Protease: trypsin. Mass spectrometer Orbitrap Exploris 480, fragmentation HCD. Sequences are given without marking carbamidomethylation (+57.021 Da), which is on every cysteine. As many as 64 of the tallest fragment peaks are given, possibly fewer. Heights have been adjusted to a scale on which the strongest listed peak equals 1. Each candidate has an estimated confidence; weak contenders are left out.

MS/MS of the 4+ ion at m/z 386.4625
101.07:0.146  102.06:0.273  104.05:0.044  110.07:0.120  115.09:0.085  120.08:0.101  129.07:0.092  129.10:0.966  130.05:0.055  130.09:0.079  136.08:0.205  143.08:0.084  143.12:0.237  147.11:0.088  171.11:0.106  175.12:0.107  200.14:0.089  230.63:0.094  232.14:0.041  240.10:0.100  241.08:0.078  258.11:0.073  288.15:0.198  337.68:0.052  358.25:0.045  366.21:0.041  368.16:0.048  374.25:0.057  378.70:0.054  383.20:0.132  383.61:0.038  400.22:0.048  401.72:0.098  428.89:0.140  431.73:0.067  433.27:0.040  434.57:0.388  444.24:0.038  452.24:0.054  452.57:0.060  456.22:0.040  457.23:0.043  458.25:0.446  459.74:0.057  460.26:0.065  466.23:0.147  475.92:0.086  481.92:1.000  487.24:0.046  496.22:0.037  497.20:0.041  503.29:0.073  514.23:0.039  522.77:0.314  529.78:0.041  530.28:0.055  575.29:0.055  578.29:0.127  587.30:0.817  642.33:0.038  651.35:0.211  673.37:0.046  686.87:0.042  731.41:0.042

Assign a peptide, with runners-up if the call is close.
VAAKELEQVN[+0.9840]RER, probability 99%

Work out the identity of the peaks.
101.07: Q immonium; 102.06: E immonium; 115.09: int(AA-CO); 143.08: int(AA); 143.12: a2; 171.11: b2; 175.12: y1; 200.14: int(AK); 230.63: y3++; 240.10: int(EQ-H2O); 258.11: int(EQ); 288.15: y4++; 337.68: y5++; 400.22: int(AAKE); 401.72: y6++; 434.57: y10+++; 457.23: y7-H2O++; 458.25: y11+++; 460.26: y3; 466.23: y7++; 481.92: y12+++; 522.77: y8++; 575.29: y4; 578.29: y9-H2O++; 587.30: y9++; 642.33: y10-H2O++; 651.35: y10++; 686.87: y11++

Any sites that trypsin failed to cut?
Yes, 2: after K4 and R11.